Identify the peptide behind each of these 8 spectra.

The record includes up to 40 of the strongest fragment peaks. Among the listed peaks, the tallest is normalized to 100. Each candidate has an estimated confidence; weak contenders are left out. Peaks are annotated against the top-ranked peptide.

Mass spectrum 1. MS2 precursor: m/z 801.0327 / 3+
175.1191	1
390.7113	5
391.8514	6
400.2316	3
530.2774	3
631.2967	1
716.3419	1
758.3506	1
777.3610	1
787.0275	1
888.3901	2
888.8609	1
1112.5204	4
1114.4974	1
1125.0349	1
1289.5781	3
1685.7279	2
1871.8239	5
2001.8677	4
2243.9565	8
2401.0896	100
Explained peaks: 175.1191 is y1; 400.2316 is y4; 1112.5204 is y10; 1871.8239 is y17; 530.2774 is b4; 716.3419 is b6; 1289.5781 is b11; 888.3901 is b15++; 2001.8677 is b17; 2401.0896 is parent
First choice: [TMT6plex]-GGAN[Deamidated]GEC[Propionamide]GRGEPQC[Propionamide]SPEGPAR
Estimated probability: 85%
Calculated mass: 2400.0749 Da
Bonds covered: 6 of 20
Measured neutral mass: 2400.076 Da

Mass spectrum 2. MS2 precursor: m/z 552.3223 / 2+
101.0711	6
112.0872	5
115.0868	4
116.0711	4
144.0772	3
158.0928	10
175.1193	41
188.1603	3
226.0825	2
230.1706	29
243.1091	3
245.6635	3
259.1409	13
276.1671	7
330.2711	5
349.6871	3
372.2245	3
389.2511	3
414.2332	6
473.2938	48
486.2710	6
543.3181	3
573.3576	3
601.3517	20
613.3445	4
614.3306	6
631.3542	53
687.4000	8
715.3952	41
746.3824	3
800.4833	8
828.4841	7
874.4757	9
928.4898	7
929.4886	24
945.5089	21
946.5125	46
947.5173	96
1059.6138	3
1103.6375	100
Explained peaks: 175.1193 is y1; 276.1671 is y2; 389.2511 is y3; 631.3542 is y5; 746.3824 is y6; 473.2938 is b2; 601.3517 is b3; 715.3952 is b4; 828.4841 is b5; 158.0928 is y1-NH3; 259.1409 is y2-NH3; 372.2245 is y3-NH3; 486.2710 is y4-NH3; 613.3445 is y5-H2O; 614.3306 is y5-NH3; 349.6871 is b4-NH3++; 330.2711 is a1; 573.3576 is a3; 687.4000 is a4; 800.4833 is a5; 543.3181 is parent-H2O++; 1103.6375 is parent; 243.1091 is int QN; 101.0711 is immonium Q; 112.0872 is immonium R-NH3; 230.1706 is intact tag
First choice: K[TMT6plex]DQNLTR
Estimated probability: 85%
Calculated mass: 1102.6298 Da
Bonds covered: 6 of 6
Measured neutral mass: 1102.630 Da

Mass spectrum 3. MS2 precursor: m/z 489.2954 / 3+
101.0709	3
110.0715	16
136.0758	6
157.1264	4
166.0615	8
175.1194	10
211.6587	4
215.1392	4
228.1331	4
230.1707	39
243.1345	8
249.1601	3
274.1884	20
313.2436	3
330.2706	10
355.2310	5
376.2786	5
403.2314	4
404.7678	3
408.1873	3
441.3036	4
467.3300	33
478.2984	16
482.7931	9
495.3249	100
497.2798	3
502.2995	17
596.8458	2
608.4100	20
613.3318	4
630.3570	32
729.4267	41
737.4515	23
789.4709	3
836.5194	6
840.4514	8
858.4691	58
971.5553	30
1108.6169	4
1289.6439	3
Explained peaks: 175.1194 is y1; 274.1884 is y2; 403.2314 is y3; 502.2995 is y4; 630.3570 is y5; 729.4267 is y6; 858.4691 is y7; 971.5553 is y8; 1108.6169 is y9; 495.3249 is b2; 608.4100 is b3; 737.4515 is b4; 836.5194 is b5; 482.7931 is b6++; 596.8458 is b8++; 613.3318 is y5-NH3; 840.4514 is y7-H2O; 478.2984 is b2-NH3; 330.2706 is a1; 467.3300 is a2; 215.1392 is int LE-CO; 228.1331 is int VQ; 243.1345 is int LE; 101.0709 is immonium Q; 110.0715 is immonium H; 230.1707 is intact tag
First choice: K[TMT6plex]HLEVQVEVR
Estimated probability: 99%
Calculated mass: 1464.8616 Da
Bonds covered: 9 of 9
Measured neutral mass: 1464.864 Da

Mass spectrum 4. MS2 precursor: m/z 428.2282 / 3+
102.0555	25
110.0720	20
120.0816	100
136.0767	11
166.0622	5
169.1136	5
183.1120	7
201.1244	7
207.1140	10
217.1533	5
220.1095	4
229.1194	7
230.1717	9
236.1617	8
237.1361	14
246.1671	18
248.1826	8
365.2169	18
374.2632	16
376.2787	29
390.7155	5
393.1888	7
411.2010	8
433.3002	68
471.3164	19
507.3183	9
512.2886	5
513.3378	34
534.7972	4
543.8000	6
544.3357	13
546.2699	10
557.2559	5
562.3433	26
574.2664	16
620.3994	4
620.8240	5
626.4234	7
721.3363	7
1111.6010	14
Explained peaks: 376.2787 is y1; 433.3002 is y2; 217.1533 is y2++; 562.3433 is y3; 237.1361 is b2; 411.2010 is b4; 574.2664 is b5; 721.3363 is b6; 544.3357 is y3-H2O; 393.1888 is b4-H2O; 546.2699 is a5; 102.0555 is immonium E; 110.0720 is immonium H; 120.0816 is immonium F; 136.0767 is immonium Y; 230.1717 is intact tag
First choice: VHSSYFEGK[TMT6plex]
Estimated probability: 90%
Calculated mass: 1281.6556 Da
Bonds covered: 6 of 8
Measured neutral mass: 1281.663 Da

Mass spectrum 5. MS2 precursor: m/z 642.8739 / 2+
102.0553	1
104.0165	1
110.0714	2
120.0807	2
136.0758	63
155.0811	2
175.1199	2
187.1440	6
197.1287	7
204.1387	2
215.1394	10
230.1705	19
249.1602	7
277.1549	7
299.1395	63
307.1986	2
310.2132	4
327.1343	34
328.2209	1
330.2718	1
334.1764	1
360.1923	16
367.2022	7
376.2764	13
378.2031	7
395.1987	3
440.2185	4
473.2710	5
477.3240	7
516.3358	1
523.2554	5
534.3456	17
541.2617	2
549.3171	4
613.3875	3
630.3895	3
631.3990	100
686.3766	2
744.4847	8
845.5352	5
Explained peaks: 376.2764 is y1; 477.3240 is y2; 534.3456 is y3; 631.3990 is y4; 744.4847 is y5; 845.5352 is y6; 327.1343 is b2; 440.2185 is b3; 541.2617 is b4; 516.3358 is y3-H2O; 613.3875 is y4-H2O; 307.1986 is y4-H2O++; 523.2554 is b4-H2O; 299.1395 is a2; 155.0811 is int PG; 187.1440 is int LT-CO; 197.1287 is int LT-H2O; 215.1394 is int LT; 249.1602 is int YL-CO; 277.1549 is int YL; 310.2132 is int LTL-H2O; 328.2209 is int LTL; 360.1923 is int YLT-H2O; 378.2031 is int YLT; 136.0758 is immonium Y; 230.1705 is intact tag
First choice: YYLTLPGTK[TMT6plex]
Estimated probability: 99%
Calculated mass: 1283.7328 Da
Bonds covered: 7 of 8
Measured neutral mass: 1283.733 Da

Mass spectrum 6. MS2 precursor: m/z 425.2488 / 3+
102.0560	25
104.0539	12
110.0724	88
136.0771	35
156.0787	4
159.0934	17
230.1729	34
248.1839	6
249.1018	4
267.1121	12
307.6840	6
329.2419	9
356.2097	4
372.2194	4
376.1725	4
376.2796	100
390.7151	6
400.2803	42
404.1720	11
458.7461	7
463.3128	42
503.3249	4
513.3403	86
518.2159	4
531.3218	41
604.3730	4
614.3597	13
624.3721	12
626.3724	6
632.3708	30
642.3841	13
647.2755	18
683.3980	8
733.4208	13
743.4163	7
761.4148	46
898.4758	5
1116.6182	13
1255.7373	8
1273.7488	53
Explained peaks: 376.2796 is y1; 513.3403 is y2; 642.3841 is y3; 372.2194 is y4++; 329.2419 is b1; 400.2803 is b2; 531.3218 is b3; 632.3708 is b4; 761.4148 is b5; 898.4758 is b6; 624.3721 is y3-H2O; 614.3597 is b4-H2O; 503.3249 is a3; 604.3730 is a4; 733.4208 is a5; 1273.7488 is parent; 249.1018 is int EH-H2O; 267.1121 is int EH; 102.0560 is immonium E; 104.0539 is immonium M; 110.0724 is immonium H; 230.1729 is intact tag
First choice: [TMT6plex]-VAMTEHK[TMT6plex]
Estimated probability: 99%
Calculated mass: 1272.7266 Da
Bonds covered: 6 of 6
Measured neutral mass: 1272.725 Da

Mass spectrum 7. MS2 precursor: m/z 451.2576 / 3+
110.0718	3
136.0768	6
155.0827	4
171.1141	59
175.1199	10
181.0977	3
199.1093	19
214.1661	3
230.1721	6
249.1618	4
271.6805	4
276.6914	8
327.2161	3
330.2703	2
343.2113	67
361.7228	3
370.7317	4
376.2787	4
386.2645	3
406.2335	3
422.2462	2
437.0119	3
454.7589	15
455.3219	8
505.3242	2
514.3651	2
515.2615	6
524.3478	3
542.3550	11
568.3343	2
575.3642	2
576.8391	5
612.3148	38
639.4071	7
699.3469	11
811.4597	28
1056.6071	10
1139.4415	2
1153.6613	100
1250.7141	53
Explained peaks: 175.1199 is y1; 343.2113 is y3; 515.2615 is y5; 612.3148 is y6; 699.3469 is y7; 1056.6071 is y8; 1153.6613 is y9; 1250.7141 is y10; 199.1093 is b2; 327.2161 is b4++; 370.7317 is b5++; 568.3343 is y9-H2O++; 181.0977 is b2-H2O; 361.7228 is b5-H2O++; 171.1141 is a2; 155.0827 is int PG; 455.3219 is int PK[TMT6plex]; 542.3550 is int PK[TMT6plex]S; 639.4071 is int PPK[TMT6plex]S; 811.4597 is int PK[TMT6plex]SPGD; 230.1721 is intact tag
First choice: TPPK[TMT6plex]SPGDPAR
Estimated probability: 99%
Calculated mass: 1350.7459 Da
Bonds covered: 8 of 10
Measured neutral mass: 1350.751 Da

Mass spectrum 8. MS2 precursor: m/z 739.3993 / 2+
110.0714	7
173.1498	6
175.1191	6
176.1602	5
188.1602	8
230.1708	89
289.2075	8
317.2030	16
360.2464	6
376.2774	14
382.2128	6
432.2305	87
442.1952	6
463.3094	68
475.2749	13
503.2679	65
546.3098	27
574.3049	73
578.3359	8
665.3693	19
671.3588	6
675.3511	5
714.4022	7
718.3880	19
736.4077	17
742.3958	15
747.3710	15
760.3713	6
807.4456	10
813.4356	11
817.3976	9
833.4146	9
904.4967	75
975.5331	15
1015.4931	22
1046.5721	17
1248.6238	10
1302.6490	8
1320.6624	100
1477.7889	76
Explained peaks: 376.2774 is y1; 463.3094 is y2; 578.3359 is y3; 665.3693 is y4; 736.4077 is y5; 807.4456 is y6; 904.4967 is y7; 975.5331 is y8; 1046.5721 is y9; 317.2030 is b1; 432.2305 is b2; 503.2679 is b3; 574.3049 is b4; 671.3588 is b5; 742.3958 is b6; 813.4356 is b7; 1015.4931 is b9; 289.2075 is a1; 475.2749 is a3; 546.3098 is a4; 714.4022 is a6; 1477.7889 is parent; 442.1952 is int PAASD; 230.1708 is intact tag
First choice: [TMT6plex]-SDAAPAASDSK[TMT6plex]
Estimated probability: 99%
Calculated mass: 1476.7826 Da
Bonds covered: 10 of 10
Measured neutral mass: 1476.784 Da

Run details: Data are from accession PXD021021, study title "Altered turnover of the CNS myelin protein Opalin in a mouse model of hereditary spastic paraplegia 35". The sample was obtained from Mus musculus. The peptides result from digestion with trypsin. The spectra were recorded on LTQ Orbitrap Velos. Charge deconvolution was applied to those fragments whose charge was readable.